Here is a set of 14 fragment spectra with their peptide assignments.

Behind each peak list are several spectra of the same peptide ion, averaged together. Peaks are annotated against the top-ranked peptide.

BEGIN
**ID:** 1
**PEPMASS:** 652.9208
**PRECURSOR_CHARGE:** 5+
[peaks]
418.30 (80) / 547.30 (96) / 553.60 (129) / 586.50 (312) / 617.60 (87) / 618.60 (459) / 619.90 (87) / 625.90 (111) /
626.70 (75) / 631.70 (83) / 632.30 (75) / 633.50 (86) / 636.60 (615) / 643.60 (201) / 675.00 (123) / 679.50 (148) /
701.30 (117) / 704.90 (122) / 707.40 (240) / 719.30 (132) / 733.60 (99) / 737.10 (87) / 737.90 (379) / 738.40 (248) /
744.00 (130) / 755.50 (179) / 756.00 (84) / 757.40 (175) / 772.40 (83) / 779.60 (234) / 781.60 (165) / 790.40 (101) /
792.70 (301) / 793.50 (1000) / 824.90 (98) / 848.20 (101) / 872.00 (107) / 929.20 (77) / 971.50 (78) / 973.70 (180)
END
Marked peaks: 418.30: y4, 547.30: y5, 701.30: y7-18, 719.30: y7, 757.40: b6, 772.40: y8-18, 781.60: b21^3, 790.40: y8, 872.00: b24^3, 973.70: b17^2
Best hit: KIHSMC(cam)PDC(cam)PHPVDLSAPSVLEAATESLAK (prob. 0.90)
Modified residues: carbamidomethylation on C6 and carbamidomethylation on C9; Molecular formula: C139H226N38O46S3

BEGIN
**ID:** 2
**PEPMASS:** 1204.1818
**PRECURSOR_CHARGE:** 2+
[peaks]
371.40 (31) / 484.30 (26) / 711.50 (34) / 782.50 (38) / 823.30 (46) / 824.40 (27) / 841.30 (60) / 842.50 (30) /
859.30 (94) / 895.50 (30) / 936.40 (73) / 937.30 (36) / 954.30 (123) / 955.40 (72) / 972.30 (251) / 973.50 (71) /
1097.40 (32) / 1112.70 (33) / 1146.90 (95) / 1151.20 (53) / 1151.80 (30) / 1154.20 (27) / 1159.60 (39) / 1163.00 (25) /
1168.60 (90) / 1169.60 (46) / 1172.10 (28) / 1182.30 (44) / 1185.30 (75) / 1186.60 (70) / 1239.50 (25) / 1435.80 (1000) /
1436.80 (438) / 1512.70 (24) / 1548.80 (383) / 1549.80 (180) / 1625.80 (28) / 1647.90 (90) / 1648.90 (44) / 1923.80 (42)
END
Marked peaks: 484.30: y4, 711.50: y6, 782.50: y7, 841.30: b8-18, 859.30: b8, 895.50: y8, 954.30: b9-18, 972.30: b9, 1168.60: y10, 1169.60: y10 iso1, 1239.50: b12, 1435.80: y13, 1436.80: y13 iso1, 1512.70: b14, 1548.80: y14, 1549.80: y14 iso1, 1625.80: b15, 1647.90: y15, 1648.90: y15 iso1, 1923.80: b18
Best hit: LC(cam)QASSLVLPGLC(cam)ILANILVPR (prob. 0.90)
Modified residues: carbamidomethylation on C2 and carbamidomethylation on C13; Molecular formula: C107H187N29O29S2

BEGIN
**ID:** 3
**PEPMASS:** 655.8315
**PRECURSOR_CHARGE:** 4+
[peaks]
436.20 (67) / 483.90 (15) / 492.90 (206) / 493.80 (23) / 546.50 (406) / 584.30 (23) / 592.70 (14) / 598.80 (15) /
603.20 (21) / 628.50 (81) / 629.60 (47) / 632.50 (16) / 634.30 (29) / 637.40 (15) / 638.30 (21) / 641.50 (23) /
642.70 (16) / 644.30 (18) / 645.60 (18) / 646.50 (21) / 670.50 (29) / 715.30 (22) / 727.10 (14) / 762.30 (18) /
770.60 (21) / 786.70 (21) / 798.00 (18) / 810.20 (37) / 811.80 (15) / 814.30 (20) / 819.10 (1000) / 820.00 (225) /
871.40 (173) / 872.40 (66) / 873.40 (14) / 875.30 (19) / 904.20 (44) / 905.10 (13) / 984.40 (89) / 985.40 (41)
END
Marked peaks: 436.20: b8^2, 492.90: b9^2, 546.50: y15^3, 628.50: b18^3, 641.50: b12^2, 670.50: y12^2, 715.30: b6, 770.60: y14^2, 819.10: y15^2, 871.40: b8, 872.40: b8 iso1, 984.40: b9, 985.40: b9 iso1
Best hit: HEFTEAVGLPSIPVHPIGYDDAQK (prob. 0.90)
Modified residues: none; Molecular formula: C119H178N30O37

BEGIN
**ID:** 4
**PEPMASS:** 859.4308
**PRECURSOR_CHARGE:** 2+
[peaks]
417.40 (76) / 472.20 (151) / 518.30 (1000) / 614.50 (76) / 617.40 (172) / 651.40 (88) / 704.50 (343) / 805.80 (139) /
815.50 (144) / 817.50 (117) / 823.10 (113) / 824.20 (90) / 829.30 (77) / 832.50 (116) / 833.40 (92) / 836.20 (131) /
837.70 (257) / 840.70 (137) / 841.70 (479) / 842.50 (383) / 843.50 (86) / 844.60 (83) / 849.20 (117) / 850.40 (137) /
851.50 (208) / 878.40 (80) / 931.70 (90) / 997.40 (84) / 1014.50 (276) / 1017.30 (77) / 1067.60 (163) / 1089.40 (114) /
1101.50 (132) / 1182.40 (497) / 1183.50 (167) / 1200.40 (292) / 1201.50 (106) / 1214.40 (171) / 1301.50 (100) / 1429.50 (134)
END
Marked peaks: 518.30: y4, 617.40: y5, 651.40: b5, 704.50: y6, 851.50: y7, 997.40: b8-17, 1014.50: b8, 1067.60: y9, 1101.50: b9, 1200.40: b10, 1201.50: b10 iso1, 1214.40: y10, 1301.50: b11, 1429.50: b12
Best hit: NIYLFSEFSVTQNR (prob. 0.99)
Modified residues: none; Molecular formula: C78H116N20O24

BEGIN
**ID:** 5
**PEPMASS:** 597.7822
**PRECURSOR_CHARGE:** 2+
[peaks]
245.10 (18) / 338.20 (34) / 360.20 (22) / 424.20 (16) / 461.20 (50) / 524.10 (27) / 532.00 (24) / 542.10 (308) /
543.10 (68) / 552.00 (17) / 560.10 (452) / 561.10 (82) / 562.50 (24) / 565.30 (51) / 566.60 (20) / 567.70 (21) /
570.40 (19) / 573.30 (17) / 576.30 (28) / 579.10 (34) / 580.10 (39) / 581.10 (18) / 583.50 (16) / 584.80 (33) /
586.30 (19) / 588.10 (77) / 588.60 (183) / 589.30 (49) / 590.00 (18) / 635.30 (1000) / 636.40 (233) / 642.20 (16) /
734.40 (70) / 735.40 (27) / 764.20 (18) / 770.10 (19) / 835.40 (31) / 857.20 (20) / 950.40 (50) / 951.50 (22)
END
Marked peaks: 245.10: b2, 338.20: y6^2, 360.20: y3, 461.20: y4, 560.10: y5, 561.10: y5 iso1, 588.60: precursor-18^2, 635.30: b5, 636.40: b5 iso1, 734.40: b6, 735.40: b6 iso1, 835.40: b7, 950.40: y8, 951.50: y8 iso1
Best hit: M(ox)PFQDVTNAR (prob. 0.99)
Modified residues: oxidation on M1; Molecular formula: C50H79N15O17S

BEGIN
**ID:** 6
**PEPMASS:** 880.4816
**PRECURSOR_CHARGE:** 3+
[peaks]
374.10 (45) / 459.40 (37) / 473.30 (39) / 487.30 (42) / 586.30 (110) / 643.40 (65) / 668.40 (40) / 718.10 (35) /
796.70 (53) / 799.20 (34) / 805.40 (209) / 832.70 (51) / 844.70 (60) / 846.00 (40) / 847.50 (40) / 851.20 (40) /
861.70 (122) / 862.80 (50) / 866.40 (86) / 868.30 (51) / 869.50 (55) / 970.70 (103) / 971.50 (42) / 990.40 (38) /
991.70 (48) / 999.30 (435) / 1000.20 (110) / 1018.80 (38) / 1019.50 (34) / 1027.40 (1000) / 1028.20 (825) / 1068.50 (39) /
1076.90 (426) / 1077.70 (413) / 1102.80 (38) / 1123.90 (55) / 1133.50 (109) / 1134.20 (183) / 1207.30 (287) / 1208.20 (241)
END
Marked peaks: 374.10: b3, 487.30: b4, 586.30: b5, 643.40: b6, 668.40: y12^2, 796.70: y15^2, 805.40: y23^3, 847.50: b8, 861.70: y16^2, 970.70: y18^2, 999.30: y19^2, 1027.40: y20^2, 1076.90: y21^2, 1133.50: y22^2, 1207.30: y23^2
Best hit: LLFLVGGFAESAVLQHAVQEALGNR (prob. 0.99)
Modified residues: none; Molecular formula: C120H191N33O34

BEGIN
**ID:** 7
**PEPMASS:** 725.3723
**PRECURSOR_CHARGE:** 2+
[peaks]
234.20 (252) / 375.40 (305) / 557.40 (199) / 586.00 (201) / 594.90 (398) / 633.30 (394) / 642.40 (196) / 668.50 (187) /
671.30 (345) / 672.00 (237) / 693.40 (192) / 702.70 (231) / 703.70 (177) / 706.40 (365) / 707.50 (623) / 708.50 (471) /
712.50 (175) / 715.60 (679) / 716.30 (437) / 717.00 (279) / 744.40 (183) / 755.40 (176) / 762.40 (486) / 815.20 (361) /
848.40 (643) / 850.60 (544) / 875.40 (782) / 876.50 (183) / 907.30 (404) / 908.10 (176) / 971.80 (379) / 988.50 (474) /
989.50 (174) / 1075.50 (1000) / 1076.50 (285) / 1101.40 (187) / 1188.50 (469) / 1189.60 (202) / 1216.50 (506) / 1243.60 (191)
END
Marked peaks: 234.20: y2 or a2, 375.40: b3, 557.40: b5-18, 586.00: y10-18^2, 594.90: y10^2, 633.30: y5, 668.50: y11^2, 716.30: precursor-18^2, 744.40: y6-18, 762.40: y6, 875.40: y7, 876.50: y7 iso1, 988.50: y8, 989.50: y8 iso1, 1075.50: y9, 1076.50: y9 iso1, 1101.40: b9, 1188.50: y10, 1189.60: y10 iso1, 1216.50: b10
Best hit: NFISLLEFHDSK (prob. 0.99)
Modified residues: none; Molecular formula: C67H100N16O20

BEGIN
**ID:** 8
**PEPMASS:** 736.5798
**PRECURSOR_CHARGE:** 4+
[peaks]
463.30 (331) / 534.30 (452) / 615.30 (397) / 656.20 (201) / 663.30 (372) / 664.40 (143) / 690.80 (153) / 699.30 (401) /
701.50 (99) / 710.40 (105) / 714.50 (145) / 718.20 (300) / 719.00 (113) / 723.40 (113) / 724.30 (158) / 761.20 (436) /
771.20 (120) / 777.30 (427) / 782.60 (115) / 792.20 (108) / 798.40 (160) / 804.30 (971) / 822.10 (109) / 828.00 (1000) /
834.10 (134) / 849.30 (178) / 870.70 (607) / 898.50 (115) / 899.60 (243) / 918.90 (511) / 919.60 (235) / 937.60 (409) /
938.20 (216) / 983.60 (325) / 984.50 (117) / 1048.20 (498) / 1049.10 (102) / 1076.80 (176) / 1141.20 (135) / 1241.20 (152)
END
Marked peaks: 463.30: y5, 534.30: y6, 615.30: b5, 656.20: b17^3, 663.30: y7, 664.40: y7 iso1, 690.80: b12^2, 699.30: b18^3, 761.20: b20^3, 777.30: y22^3, 782.60: y15^2, 792.20: y8, 804.30: b21^3, 828.00: b22^3, 849.30: y9, 870.70: b23^3, 899.60: b24^3, 918.90: b16^2, 937.60: b26^3, 983.60: b17^2, 1048.20: b18^2, 1076.80: b19^2, 1141.20: b20^2, 1241.20: b22^2
Best hit: KEDLEPPAQDQEAKEQEEGEEAKSGGD (prob. 0.90)
Modified residues: none; Molecular formula: C119H187N33O54

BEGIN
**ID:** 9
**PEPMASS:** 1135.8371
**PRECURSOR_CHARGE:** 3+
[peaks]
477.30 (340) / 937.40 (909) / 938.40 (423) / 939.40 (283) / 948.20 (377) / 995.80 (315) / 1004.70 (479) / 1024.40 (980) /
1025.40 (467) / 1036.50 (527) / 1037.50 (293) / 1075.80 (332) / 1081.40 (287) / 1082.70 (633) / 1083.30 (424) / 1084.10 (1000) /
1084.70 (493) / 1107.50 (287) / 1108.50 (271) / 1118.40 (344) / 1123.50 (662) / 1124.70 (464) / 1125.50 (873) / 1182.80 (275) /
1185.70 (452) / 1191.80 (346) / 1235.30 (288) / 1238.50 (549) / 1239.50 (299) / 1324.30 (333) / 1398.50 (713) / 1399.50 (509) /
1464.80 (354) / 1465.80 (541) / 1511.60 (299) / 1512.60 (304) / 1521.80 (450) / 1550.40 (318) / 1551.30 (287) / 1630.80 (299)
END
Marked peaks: 477.30: y4, 937.40: y8, 938.40: y8 iso1, 948.20: b17^2, 1004.70: b18^2, 1024.40: y9, 1025.40: y9 iso1, 1036.50: b9 or y18^2, 1084.70: b19^2, 1107.50: y10-18, 1123.50: b10, 1124.70: b10 iso1, 1125.50: y10, 1182.80: b21-18^2, 1185.70: y21^2, 1191.80: b21^2, 1235.30: b22^2, 1238.50: y11, 1239.50: y11 iso1, 1324.30: y23^2, 1398.50: y12, 1399.50: y12 iso1, 1511.60: y13, 1550.40: b28^2
Best hit: LHNPPTVNYSPNEGQMDLC(cam)ITSGC(cam)QDGLC(cam)K (prob. 0.90)
Modified residues: carbamidomethylation on C19, carbamidomethylation on C24 and carbamidomethylation on C29; Molecular formula: C140H221N41O50S4

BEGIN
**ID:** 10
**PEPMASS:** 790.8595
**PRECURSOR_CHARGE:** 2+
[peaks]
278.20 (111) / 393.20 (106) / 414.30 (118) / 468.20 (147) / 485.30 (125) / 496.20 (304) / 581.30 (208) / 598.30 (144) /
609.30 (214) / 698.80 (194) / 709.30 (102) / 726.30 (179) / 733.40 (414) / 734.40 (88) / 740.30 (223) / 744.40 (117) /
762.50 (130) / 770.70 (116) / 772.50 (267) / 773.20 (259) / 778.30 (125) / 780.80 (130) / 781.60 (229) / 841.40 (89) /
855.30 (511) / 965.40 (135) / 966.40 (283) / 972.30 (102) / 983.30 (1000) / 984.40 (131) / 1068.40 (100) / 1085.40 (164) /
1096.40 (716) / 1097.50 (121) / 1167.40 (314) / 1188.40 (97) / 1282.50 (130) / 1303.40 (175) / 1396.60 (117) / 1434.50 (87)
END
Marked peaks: 278.20: y2, 393.20: y3, 414.30: b4, 468.20: b5-17, 485.30: b5, 496.20: y4, 581.30: b6-17, 598.30: b6, 609.30: y5, 698.80: y12^2, 709.30: b7-17, 726.30: b7, 740.30: y6, 781.60: precursor-18^2, 841.40: b8, 855.30: y7, 965.40: y8-18, 966.40: y8-17, 972.30: b9, 983.30: y8, 984.40: y8 iso1, 1068.40: b10-17, 1085.40: b10, 1096.40: y9, 1097.50: y9 iso1, 1167.40: y10, 1188.40: b11, 1282.50: y11, 1303.40: b12, 1396.60: y12, 1434.50: b13
Best hit: IANDAIQDMLCDMK (prob. 0.99)
Modified residues: none; Molecular formula: C64H109N17O23S3

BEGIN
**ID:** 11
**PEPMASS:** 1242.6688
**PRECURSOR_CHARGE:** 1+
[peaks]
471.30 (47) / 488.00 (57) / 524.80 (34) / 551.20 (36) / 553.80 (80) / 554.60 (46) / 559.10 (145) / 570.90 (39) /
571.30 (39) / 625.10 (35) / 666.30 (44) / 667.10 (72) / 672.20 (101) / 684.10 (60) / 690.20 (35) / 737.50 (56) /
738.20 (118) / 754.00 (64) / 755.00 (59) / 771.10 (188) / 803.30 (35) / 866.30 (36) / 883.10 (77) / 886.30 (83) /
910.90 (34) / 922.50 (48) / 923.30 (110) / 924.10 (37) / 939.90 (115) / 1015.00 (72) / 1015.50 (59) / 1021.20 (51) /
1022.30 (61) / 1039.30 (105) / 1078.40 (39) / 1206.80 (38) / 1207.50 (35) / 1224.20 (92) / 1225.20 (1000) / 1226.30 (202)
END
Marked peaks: 559.10: y6, 672.20: y7, 771.10: y8, 886.30: y9, 1039.30: b10
Best hit: NIEDVIAQGVGK (prob. 0.99)
Modified residues: none; Molecular formula: C53H91N15O19

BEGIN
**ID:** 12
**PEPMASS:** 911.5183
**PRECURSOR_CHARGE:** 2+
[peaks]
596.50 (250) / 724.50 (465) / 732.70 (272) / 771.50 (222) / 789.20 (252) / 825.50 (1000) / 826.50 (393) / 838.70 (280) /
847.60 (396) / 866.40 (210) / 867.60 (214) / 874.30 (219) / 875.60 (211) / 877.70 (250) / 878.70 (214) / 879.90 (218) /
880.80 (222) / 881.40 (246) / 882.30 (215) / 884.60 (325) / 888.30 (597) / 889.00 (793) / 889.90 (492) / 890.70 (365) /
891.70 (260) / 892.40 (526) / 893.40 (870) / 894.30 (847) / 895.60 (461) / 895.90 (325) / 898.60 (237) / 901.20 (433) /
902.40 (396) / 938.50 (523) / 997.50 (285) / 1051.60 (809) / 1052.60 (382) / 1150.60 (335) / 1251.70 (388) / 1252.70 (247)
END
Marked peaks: 596.50: y6, 724.50: y8, 771.50: b8, 825.50: y9, 826.50: y9 iso1, 838.70: y18-18^2, 847.60: y18^2, 866.40: b9-18, 867.60: b9-17, 884.60: b9, 938.50: y10, 997.50: b10, 1051.60: y11, 1052.60: y11 iso1, 1150.60: y12, 1251.70: y13, 1252.70: y13 iso1
Best hit: KSVAGQTVLITGAGHGIGR (prob. 0.90)
Modified residues: none; Molecular formula: C78H136N26O24

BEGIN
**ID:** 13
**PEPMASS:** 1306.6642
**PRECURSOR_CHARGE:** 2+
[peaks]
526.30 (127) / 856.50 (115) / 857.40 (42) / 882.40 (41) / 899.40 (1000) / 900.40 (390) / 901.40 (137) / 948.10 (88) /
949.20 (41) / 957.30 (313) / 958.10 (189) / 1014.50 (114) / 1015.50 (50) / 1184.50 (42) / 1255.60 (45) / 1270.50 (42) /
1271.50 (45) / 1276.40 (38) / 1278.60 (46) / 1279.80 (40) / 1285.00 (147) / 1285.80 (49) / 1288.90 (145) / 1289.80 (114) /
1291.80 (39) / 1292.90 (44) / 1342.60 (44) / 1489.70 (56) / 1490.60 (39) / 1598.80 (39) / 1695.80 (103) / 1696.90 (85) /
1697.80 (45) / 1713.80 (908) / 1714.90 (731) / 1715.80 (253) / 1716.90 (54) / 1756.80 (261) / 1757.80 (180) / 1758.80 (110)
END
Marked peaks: 526.30: y4, 856.50: b8, 857.40: b8 iso1, 882.40: y7-17, 899.40: y7, 900.40: y7 iso1, 948.10: y17-18^2, 957.30: y17^2, 1014.50: y8, 1015.50: y8 iso1, 1184.50: y10, 1255.60: y11, 1342.60: y12, 1489.70: y13, 1490.60: y13 iso1, 1598.80: b16, 1695.80: b17-18, 1713.80: b17, 1714.90: b17 iso1, 1756.80: y16, 1757.80: y16 iso1
Best hit: GVILTSERPGIFSAGLDLMEMYGR (prob. 0.90)
Modified residues: none; Molecular formula: C115H186N30O35S2

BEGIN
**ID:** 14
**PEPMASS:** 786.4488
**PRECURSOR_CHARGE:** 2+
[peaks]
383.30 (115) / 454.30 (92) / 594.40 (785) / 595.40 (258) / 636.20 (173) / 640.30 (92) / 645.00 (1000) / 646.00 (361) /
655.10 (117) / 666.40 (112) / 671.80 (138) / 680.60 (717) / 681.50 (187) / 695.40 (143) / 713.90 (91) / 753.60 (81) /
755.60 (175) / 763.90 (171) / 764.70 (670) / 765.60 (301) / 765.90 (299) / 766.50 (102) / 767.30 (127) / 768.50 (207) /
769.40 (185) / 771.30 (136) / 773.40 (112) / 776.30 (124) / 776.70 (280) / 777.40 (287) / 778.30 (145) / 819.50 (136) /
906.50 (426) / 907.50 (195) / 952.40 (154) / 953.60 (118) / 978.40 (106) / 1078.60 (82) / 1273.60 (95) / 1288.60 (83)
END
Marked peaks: 383.30: y3-17, 594.40: y5, 595.40: y5 iso1, 645.00: y12^2, 666.40: b7, 680.60: y13^2, 753.60: b8, 777.40: precursor-18^2, 819.50: y7, 906.50: y8, 907.50: y8 iso1, 978.40: b10, 1078.60: y10, 1288.60: y12
Best hit: IVAPIGDSPKPPPQR (prob. 0.90)
Modified residues: none; Molecular formula: C71H118N20O20

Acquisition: Taxonomy: Rattus norvegicus. The fragmentation method was CID. Fragment masses are of low resolution, good to about 0.5 m/z.